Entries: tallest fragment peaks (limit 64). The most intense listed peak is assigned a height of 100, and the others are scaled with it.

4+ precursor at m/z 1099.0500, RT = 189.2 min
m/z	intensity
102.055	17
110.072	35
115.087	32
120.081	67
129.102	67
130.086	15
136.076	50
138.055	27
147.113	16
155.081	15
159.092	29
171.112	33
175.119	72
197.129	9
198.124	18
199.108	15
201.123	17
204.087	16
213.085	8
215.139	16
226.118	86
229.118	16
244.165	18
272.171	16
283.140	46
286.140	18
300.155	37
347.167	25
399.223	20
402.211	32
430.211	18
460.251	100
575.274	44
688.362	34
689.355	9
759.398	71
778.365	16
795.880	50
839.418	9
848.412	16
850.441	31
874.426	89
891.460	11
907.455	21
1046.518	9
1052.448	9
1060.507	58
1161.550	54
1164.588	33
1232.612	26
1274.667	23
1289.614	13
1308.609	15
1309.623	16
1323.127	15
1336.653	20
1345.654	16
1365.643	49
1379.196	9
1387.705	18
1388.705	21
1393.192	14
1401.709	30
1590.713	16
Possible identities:
1) LGEVVNTHGPVEPDKDNIRQEPYTLPQGFTWDALDLGDR at M+1, good, 90%
Modifications: none; Molecular formula: C194H295N53O64; Monoisotopic mass: 4391.1458 Da; Share of listed intensity explained: 74%; Cleavages seen: 18 of 38; Source protein: Glycylpeptide N-tetradecanoyltransferase 1 (NMT1, P30419); Protein's organism: Homo sapiens
What each peak is: 102.06 = E immonium, 110.07 = H immonium, 120.08 = F immonium, 136.08 = Y immonium, 155.08 = GP internal, 159.09 = W immonium, 171.11 = b2, 175.12 = y1, 197.13 = PV internal, 198.12 = PQ-CO internal, 201.12 = EV-CO internal, 213.09 = PD internal, 215.14 = TL internal, 226.12 = PQ internal, 229.12 = EV internal, 283.14 = PQG internal, 286.14 = GEV internal, 300.16 = b3, 347.17 = y3, 399.22 = b4, 430.21 = PQGF internal, 460.25 = y4, 575.27 = y5, 688.36 = y6, 759.40 = y7, 795.88 = y14^2, 850.44 = b8, 874.43 = y8, 907.46 = b9, 1060.51 = y9, 1161.55 = y10, 1164.59 = b21^2, 1308.61 = y11, 1309.62 = y11 M+1, 1336.65 = b24-NH3^2, 1365.64 = y12, 1393.19 = b25-NH3^2, 1401.71 = b25^2

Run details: Derived from Homo sapiens. Sample details: material: primary fibroblasts; treatment: untreated control; extract: cytoplasmic fraction; method: LC-MS/MS data-dependent, Q Exactive, label-free. Digestion: trypsin. The fragments were produced by HCD.